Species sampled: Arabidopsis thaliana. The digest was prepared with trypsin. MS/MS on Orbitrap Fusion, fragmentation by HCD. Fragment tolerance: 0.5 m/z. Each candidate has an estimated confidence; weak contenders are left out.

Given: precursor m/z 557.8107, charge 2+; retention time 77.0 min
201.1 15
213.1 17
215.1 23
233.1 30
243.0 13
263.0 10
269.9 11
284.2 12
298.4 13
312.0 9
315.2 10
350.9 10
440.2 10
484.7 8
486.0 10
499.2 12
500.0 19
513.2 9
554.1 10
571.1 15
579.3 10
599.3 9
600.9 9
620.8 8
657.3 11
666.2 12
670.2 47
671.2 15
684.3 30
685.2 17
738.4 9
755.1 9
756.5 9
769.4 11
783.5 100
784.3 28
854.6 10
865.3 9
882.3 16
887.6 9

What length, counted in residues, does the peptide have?
A total of 10 residues.

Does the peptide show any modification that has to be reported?
No, none to report.

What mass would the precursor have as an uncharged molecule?
1113.607 Da, which is the difference m/z − 1.00728 multiplied by 2.

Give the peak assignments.
783.5: b7
670.2: b6
233.1: y2
784.3: b7+i
215.1: y2-18
882.3: b8
671.2: b6+i
298.4: b3
599.3: b5

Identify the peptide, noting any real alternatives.
VPTWDAIVLT
Assignment confidence: 99%

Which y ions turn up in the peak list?
y2.